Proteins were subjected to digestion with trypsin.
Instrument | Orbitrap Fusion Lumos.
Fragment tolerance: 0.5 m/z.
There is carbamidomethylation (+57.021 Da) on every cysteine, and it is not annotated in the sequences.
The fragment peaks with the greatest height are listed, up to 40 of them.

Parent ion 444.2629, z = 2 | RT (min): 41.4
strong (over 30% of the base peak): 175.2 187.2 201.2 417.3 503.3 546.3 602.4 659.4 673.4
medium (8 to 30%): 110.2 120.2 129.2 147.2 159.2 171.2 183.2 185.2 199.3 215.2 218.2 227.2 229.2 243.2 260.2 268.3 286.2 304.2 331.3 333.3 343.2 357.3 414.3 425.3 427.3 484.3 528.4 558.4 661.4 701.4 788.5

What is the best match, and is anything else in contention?
VSVVGIDAK
Assignment confidence: very strong, 99%

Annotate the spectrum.
b2	187.2
y2-NH3	201.2
y5	503.3
y6	602.4
a2	159.2
y2	218.2
y8	788.5
y1-H2O	129.2
y7	701.4
b3-H2O	268.3
y3	333.3
y1	147.2
b3	286.2
a5	414.3
a4	357.3

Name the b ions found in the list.
b2 and b3.

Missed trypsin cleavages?
None present.